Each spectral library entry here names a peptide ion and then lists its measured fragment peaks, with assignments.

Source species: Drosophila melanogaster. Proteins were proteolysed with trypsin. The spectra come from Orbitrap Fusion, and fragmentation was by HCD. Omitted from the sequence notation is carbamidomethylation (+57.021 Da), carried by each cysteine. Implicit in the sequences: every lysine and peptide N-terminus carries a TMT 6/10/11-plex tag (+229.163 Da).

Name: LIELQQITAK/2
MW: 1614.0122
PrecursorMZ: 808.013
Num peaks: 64
110.071 41
115.087 7
120.081 13
124.087 6
125.263 5
136.076 11
143.118 5
173.149 5
175.119 23
176.159 5
183.149 8
227.961 23
229.167 5
230.170 100 tag ion
230.178 6
301.243 19
315.259 14 a1
329.238 21
343.254 17 b1
376.275 34 y1
388.240 6
393.233 8
435.239 18
447.312 10 y2
456.339 9 b2
463.751 11
476.305 7
487.305 5
489.358 8
503.284 8
548.360 21 y3
560.398 8
585.380 12 b3
600.391 13
603.367 6
604.375 6
661.446 8 y4
666.350 5
671.429 18
698.465 18 b4
705.418 6
713.899 6
732.413 21
789.502 5 y5
824.457 5
826.525 10 b5
899.540 22
917.559 6 y6
954.584 10 b6
1022.548 6
1030.641 6 y7
1040.563 6
1067.667 7 b7
1139.605 6
1175.296 5
1222.661 7
1286.675 16
1385.735 8
1412.743 6
1456.771 24
1459.793 8
1460.780 11
1479.831 5
1491.549 6
Certainty: almost certain, 99%